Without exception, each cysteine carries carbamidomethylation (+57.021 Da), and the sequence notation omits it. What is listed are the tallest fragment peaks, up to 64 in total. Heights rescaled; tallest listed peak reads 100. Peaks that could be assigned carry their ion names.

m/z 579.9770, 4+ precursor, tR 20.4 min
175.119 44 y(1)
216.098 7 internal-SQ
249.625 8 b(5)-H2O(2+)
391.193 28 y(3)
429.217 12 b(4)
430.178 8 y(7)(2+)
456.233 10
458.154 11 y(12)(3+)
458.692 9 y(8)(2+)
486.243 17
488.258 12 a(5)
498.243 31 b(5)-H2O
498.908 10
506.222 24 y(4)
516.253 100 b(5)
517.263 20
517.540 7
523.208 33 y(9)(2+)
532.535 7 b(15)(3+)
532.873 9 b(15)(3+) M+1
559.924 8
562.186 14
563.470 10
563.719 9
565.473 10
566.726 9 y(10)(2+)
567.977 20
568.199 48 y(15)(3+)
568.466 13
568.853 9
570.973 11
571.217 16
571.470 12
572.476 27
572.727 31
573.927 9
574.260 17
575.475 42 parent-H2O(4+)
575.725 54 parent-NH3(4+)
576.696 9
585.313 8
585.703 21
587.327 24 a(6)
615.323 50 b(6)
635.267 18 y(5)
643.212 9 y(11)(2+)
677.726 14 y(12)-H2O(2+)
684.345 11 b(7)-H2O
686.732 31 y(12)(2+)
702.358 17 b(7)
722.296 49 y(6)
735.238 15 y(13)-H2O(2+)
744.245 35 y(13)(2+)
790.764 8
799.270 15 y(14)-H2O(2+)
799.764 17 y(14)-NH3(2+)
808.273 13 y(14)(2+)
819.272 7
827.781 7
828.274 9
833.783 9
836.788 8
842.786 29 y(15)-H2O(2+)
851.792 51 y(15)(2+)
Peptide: RQGSSVSQDSDSEGHSEDSER + a calcium ion in place of two protons (+37.947 Da) (site open) - highly likely, 90%
Organism: Homo sapiens
Observed mass: 2315.879 Da

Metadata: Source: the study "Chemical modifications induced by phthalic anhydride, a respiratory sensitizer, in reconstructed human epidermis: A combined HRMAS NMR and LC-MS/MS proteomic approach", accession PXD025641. The sample was prepared from Homo sapiens. Experimental condition: material: reconstructed human epidermis. The sample was digested using trypsin. The peptides were measured on Q Exactive HF.